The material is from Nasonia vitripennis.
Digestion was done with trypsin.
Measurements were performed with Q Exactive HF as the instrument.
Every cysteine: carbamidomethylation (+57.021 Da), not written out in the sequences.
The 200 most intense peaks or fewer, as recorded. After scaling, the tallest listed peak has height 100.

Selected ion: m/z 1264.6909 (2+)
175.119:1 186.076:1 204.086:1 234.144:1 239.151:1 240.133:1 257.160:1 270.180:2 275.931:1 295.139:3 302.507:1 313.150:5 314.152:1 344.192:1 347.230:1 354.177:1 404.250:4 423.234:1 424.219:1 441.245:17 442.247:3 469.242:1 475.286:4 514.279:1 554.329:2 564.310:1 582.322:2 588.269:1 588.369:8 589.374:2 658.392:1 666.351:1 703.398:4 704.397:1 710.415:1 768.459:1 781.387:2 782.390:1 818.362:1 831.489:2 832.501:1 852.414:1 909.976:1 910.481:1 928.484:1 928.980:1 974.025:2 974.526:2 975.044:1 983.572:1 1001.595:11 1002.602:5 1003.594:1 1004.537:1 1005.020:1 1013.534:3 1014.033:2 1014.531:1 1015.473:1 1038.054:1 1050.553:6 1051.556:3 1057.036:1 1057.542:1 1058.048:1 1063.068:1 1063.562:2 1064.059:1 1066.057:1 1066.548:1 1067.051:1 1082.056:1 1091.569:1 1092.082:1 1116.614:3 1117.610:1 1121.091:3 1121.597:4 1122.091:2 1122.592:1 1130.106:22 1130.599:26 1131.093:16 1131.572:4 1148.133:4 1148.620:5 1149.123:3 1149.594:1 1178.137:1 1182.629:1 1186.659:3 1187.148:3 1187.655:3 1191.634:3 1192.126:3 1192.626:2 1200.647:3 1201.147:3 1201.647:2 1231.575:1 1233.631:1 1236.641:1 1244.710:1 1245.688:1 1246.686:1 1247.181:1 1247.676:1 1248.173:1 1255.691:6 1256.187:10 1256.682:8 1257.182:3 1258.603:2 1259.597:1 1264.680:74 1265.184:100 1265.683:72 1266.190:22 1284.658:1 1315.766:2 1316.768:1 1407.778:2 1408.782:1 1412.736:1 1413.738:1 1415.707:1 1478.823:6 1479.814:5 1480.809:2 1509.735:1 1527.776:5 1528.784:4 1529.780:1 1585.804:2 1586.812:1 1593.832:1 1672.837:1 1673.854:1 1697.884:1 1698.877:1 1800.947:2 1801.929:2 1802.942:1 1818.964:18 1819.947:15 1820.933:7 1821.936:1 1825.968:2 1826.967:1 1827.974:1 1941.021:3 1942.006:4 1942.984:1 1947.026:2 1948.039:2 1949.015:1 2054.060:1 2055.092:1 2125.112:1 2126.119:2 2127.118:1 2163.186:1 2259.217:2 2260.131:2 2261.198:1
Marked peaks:
ion	m/z
y2	234.144
y3	347.230
y4	404.250
y5	475.286
y6	588.369
y7	703.398
y8	831.489
y10	1001.595
y11	1116.614
y12	1244.710
y13	1407.778
y14	1478.823
y15	1593.832
y17	1818.964
y17^2	909.976
y18	1947.026
y18^2	974.025
y19^2	1038.054
y21	2259.217
y21^2	1130.106
y22^2	1186.659
b3	270.180
b6	582.322
b7	710.415
b10	1050.553
b11	1121.597
b12	1284.658
b13	1412.736
b14	1527.776
b16	1697.884
b17	1825.968
b18	1941.021
b19	2054.060
b20	2125.112
b20^2	1063.068
b21^2	1091.569
b22^2	1148.133
b23^2	1191.634
y10-H2O	983.572
y17-H2O	1800.947
y21-H2O^2	1121.091
y22-NH3^2	1178.137
b6-H2O	564.310
b14-H2O	1509.735
b23-H2O^2	1182.629
a6	554.329
p-H2O^2	1255.691
p-NH3^2	1256.187
p^2	1264.680
int(QK)	257.160
int(PSQ-H2O)	295.139
int(PSQ)	313.150
int(SQK)	344.192
int(PSQK)	441.245
int(KPQD)	469.242
int(PSQKPQ)	666.351
int(PSQ) isotope	314.152
int(PSQK) isotope	442.247
y6 isotope	589.374
y7 isotope	704.397
y17^2 isotope	910.481
y18^2 isotope	974.526
y10 isotope	1002.602
b10 isotope	1051.556
b20^2 isotope	1063.562
b20^2 2nd isotope	1064.059
y11 isotope	1117.610
b11 isotope	1122.592
y21^2 isotope	1130.599
y21^2 2nd isotope	1131.093
b23^2 isotope	1192.126
b23^2 2nd isotope	1192.626
p-NH3^2 isotope	1256.682
p-NH3^2 2nd isotope	1257.182
p^2 isotope	1265.184
p^2 2nd isotope	1265.683
p^2 3rd isotope	1266.190
y13 isotope	1408.782
b13 isotope	1413.738
y14 isotope	1479.814
y14 2nd isotope	1480.809
b14 isotope	1528.784
b14 2nd isotope	1529.780
b16 isotope	1698.877
b17 isotope	1826.967
b17 2nd isotope	1827.974
y18 isotope	1948.039
b20 isotope	2126.119
b20 2nd isotope	2127.118
Top candidate: GVIPSQKPQDAYKDGLKDLAGLSK
Certainty: 99%
Competing matches: none close
Chemical formula: C112H186N30O36
Calculated mass: 2527.3646 Da
Mass error: +1.0 ppm
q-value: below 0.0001
Protein match: Apolipophorins (100120378, A0A7M7G5E8)
Protein's organism: Nasonia vitripennis
Observed mass: 2527.367 Da